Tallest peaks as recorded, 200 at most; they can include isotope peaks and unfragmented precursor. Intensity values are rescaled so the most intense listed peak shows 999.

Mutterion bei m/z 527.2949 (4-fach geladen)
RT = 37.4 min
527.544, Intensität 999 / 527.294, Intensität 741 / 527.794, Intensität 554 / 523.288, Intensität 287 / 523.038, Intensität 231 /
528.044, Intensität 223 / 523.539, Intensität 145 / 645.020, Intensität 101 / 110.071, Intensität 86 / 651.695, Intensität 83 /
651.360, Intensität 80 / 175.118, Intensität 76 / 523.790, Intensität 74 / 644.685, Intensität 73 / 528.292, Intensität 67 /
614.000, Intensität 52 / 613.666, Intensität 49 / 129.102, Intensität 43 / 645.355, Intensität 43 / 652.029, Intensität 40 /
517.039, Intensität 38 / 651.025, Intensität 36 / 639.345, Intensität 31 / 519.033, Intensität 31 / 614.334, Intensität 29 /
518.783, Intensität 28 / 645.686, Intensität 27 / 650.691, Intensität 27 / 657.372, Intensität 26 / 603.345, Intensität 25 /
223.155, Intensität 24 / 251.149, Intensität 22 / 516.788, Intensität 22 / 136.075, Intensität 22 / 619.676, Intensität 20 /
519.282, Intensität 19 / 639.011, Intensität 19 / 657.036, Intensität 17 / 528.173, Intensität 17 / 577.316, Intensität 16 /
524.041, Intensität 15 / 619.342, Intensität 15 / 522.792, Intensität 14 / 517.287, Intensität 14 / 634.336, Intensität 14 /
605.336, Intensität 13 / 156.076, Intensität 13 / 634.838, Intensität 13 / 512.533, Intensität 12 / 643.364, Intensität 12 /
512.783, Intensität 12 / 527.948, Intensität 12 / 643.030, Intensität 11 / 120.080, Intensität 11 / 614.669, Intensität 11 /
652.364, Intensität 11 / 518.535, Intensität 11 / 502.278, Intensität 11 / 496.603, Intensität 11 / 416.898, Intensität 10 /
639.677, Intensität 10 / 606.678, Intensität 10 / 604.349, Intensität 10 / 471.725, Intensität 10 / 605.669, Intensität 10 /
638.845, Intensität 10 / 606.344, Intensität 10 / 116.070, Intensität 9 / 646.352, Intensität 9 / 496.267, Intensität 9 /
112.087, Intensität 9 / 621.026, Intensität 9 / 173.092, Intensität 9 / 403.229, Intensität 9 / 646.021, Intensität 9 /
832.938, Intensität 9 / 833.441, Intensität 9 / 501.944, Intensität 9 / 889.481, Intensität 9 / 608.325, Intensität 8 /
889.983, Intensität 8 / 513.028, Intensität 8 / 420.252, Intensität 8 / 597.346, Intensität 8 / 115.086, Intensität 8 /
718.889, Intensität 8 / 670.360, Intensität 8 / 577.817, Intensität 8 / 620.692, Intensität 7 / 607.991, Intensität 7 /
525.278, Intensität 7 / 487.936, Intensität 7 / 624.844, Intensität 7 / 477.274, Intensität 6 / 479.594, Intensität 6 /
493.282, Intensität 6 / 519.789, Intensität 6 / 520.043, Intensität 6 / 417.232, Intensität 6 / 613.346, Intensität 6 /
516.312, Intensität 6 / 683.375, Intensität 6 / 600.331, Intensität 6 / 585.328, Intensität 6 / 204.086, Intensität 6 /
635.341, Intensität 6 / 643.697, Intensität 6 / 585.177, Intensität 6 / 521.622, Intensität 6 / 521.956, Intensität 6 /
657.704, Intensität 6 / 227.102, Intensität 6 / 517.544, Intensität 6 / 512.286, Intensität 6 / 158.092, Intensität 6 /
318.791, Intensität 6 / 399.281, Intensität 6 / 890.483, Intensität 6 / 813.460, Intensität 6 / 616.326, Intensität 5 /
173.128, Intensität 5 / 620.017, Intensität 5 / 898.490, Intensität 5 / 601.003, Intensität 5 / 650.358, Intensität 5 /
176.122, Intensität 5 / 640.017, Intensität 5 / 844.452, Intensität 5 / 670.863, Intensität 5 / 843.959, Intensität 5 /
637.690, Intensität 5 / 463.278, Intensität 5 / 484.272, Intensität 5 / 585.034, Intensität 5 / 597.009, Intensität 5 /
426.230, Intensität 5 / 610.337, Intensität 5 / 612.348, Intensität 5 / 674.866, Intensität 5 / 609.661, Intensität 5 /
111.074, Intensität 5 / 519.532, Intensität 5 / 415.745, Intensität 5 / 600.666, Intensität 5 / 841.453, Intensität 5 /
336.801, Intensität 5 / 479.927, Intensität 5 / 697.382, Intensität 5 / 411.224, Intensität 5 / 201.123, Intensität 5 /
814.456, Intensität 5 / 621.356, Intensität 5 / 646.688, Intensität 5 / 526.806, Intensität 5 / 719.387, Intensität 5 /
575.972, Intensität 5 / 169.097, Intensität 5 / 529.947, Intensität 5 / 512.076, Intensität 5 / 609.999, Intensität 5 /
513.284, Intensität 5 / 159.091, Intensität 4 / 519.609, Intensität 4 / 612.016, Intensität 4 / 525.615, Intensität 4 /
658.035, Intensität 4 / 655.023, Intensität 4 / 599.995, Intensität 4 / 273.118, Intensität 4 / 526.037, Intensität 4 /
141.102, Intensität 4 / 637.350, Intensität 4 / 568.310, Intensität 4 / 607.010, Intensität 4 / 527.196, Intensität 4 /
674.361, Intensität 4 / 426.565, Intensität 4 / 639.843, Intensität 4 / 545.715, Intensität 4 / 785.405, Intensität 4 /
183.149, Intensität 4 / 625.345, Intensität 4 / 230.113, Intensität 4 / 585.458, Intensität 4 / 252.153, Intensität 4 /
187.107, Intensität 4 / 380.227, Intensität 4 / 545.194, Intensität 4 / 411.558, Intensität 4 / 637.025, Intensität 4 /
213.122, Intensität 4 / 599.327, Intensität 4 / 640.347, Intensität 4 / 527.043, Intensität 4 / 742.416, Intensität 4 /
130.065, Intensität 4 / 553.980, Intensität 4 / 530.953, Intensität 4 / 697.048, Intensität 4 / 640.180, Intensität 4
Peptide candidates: {"HLLRYRNWHARSLLDR": "99%"}
Modified residues: none
Formula: C94H148N34O22
Calculated monoisotopic mass: 2105.1507 Da
Explained intensity: 73%
From protein: Calsyntenin-1 (CLSTN1, O94985)
Protein positions: 773-788
Neutral mass: 2105.150 Da
Assigned peaks:
H immonium 110.071
H immonium M+1 111.074
R-NH3 immonium 112.087
Y immonium 136.075
y1-NH3 158.092
W immonium 159.091
y1 175.118
y1 M+1 176.122
a2 223.155
b2 251.149
b2 M+1 252.153
y2-NH3 273.118
y6^2 380.227
y3 403.229
y7^2 415.745
b6^2 420.252
b9^3 426.230
b9^3 M+1 426.565
b7^2 477.274
y8^2 484.272
b11^3 501.944
b11^3 M+1 502.278
y4 516.312
parent-H2O^4 522.792
parent-NH3^4 523.038
parent-NH3^4 M+1 523.288
parent-NH3^4 M+2 523.539
parent-NH3^4 M+3 523.790
parent^4 527.294
parent^4 M+1 527.544
parent^4 M+2 527.794
parent^4 M+3 528.044
y9-H2O^2 568.310
y9^2 577.316
y9^2 M+1 577.817
y5-H2O 585.328
y5 603.345
y5 M+1 604.349
y14^3 619.342
y14^3 M+1 619.676
y10^2 634.336
y10^2 M+1 634.838
y10^2 M+2 635.341
b9^2 638.845
b15^3 644.685
b15^3 M+1 645.020
b15^3 M+2 645.355
b15^3 M+3 645.686
y15^3 657.036
y15^3 M+1 657.372
y15^3 M+2 657.704
y15^3 M+3 658.035
b10^2 674.361
b10^2 M+1 674.866
y6-NH3 742.416
y12-NH3^2 785.405
y7-NH3 813.460
y7-NH3 M+1 814.456
b13-NH3^2 843.959

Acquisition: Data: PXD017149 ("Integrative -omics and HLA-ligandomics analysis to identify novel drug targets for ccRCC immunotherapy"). Source species: Homo sapiens. Sample details: material: tumor tissue; clinical group: clear cell renal cell carcinoma; extract: HLA class II peptides (Tü39 and L243 immunoprecipitation). No protease was added before measurement. The peptide ions were fragmented by HCD; the mass spectrometer was LTQ Orbitrap.